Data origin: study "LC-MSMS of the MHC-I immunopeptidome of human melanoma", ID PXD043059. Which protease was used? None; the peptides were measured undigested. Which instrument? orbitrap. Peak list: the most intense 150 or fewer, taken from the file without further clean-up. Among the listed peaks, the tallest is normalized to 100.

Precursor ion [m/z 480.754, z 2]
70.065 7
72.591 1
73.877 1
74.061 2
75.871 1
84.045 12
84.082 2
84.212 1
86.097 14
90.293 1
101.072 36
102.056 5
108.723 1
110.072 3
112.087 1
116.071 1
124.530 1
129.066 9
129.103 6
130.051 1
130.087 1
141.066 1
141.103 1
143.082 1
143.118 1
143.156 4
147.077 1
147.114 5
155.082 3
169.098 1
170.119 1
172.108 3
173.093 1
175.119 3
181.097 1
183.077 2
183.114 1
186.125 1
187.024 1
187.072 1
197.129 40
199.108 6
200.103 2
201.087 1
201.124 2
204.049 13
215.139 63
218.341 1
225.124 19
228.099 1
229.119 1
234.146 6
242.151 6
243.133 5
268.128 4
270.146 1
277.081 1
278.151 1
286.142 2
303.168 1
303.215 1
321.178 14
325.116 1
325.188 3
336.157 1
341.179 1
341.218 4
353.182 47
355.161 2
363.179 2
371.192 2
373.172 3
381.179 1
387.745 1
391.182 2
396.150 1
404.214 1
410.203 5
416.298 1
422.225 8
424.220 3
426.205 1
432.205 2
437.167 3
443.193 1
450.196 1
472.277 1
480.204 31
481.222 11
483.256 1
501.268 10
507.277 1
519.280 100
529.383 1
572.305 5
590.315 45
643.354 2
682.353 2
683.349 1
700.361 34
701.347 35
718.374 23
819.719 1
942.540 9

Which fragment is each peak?
70.065  immonium P
74.061  immonium T
84.045  immonium E-H2O
84.082  immonium K-NH3
86.097  immonium L/I
101.072  immonium Q
102.056  a1
129.103  y1-H2O
130.087  y1-NH3
141.103  internal-AP-CO
147.114  y1
169.098  internal-AP
172.108  internal-QA-CO
181.097  internal-PT-H2O
199.108  internal-PT
200.103  internal-QA
215.139  a2
225.124  b2-H2O
234.146  y2
242.151  internal-IQ
243.133  b2
268.128  internal-PTS-H2O
270.146  internal-APT
286.142  internal-PTS
303.168  y3-H2O
321.178  y3
353.182  b3-H2O
371.192  b3
373.172  internal-PTSS
404.214  y4-H2O
422.225  y4
424.220  b4-H2O
501.268  y5-H2O
519.280  y5
572.305  y6-H2O
590.315  y6
700.361  y7-H2O
701.347  y7-NH3
718.374  y7

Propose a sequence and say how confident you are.
EIQAPTSSK [99%]

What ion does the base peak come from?
The peak at m/z 519.280 is y5: the last 5 residues (PTSSK), charge 1+.

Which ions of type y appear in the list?
y1, y2, y3, y4, y5, y6 and y7.

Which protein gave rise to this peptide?
RNA polymerase II-associated factor 1 homolog (PAF1, Q8N7H5), residues 111 to 119.